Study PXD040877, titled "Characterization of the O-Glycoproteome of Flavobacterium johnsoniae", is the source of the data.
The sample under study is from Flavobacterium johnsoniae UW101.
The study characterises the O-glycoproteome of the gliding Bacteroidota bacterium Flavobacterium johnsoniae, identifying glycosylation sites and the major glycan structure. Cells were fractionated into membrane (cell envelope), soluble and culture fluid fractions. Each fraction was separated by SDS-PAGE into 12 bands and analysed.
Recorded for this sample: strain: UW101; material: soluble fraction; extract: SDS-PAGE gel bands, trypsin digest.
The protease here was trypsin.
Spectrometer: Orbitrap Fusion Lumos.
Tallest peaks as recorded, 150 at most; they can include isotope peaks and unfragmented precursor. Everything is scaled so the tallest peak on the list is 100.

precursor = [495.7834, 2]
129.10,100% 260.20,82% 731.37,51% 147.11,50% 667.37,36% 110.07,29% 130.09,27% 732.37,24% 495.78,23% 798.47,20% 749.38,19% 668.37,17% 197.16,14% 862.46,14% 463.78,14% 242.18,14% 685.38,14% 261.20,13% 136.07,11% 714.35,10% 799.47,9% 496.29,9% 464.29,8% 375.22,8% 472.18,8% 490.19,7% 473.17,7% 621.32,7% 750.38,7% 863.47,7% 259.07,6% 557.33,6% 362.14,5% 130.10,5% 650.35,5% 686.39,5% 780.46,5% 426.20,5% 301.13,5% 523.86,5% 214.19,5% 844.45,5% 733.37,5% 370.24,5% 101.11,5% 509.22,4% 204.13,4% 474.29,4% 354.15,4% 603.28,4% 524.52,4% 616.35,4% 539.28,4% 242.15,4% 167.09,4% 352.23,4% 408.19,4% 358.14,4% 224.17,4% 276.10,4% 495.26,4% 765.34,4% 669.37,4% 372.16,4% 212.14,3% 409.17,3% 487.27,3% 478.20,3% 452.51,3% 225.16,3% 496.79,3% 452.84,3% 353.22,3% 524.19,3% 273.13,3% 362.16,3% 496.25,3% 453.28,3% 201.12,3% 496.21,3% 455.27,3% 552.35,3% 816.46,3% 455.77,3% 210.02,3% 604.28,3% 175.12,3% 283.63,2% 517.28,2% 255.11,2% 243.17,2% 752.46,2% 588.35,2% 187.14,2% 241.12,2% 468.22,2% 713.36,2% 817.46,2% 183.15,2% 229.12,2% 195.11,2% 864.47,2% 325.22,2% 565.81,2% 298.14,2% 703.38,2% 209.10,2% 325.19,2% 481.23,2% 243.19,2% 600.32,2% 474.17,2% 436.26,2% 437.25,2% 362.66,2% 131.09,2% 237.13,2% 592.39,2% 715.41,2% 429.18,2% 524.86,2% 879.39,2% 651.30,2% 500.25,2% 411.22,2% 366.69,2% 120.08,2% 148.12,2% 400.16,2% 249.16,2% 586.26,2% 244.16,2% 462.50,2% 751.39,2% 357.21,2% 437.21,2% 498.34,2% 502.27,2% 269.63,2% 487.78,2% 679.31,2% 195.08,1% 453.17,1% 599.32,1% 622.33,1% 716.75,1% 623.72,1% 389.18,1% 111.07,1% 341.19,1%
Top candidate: KIQM(+15.99)VDLK
ID confidence: 99%
Formula: C43H79N11O13S
Calculated mass: 989.5580 Da
Cleavages seen: 7 of 7
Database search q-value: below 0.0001
Protein: DegT/DnrJ/EryC1/StrS aminotransferase (Fjoh_1727, A5FJ51)
Protein positions: 3-10
Precursor neutral mass: 989.552 Da
Ions assigned: 129.10 y1-H2O, 260.20 y2, 731.37 b6, 147.11 y1, 667.37 b6-CH4SO, 130.09 y1-NH3, 732.37 b6+i, 495.78 precursor^2, 798.47 y7-CH4SO, 749.38 y6, 862.46 y7, 463.78 precursor-CH4SO^2, 242.18 b2, 685.38 y6-CH4SO, 261.20 y2+i, 714.35 b6-NH3, 799.47 y7-CH4SO+i, 496.29 precursor^2+i, 464.29 precursor-CH4SO^2+i, 375.22 y3, 490.19 int QM(+15.99)VD, 621.32 y5, 750.38 y6+i, 863.47 y7+i, 557.33 y5-CH4SO, 362.14 int M(+15.99)VD, 130.10 y1-H2O+i, 686.39 y6-CH4SO+i, 780.46 b7-CH4SO, 214.19 a2, 844.45 b7, 370.24 b3, 101.11 a1, 474.29 y4, 616.35 b5, 242.15 int IQ, 352.23 b3-H2O, 224.17 b2-H2O, 276.10 int QM(+15.99), 487.27 precursor-NH3^2, 225.16 b2-NH3, 496.79 precursor^2+2i, 353.22 b3-NH3, 453.28 b4-CH4SO, 201.12 int DL-CO, 552.35 b5-CH4SO, 816.46 a7, 517.28 b4, 243.17 y2-NH3, 588.35 a5, 713.36 b6-H2O, 817.46 a7+i, 229.12 int DL, 864.47 y7+2i, 703.38 a6, 243.19 b2+i, 131.09 y1-NH3+i, 500.25 b4-NH3, 148.12 y1+i, 751.39 y6+2i, 357.21 y3-H2O, 487.78 precursor-NH3^2+i, 599.32 b5-NH3, 622.33 y5+i, 389.18 int IQM(+15.99)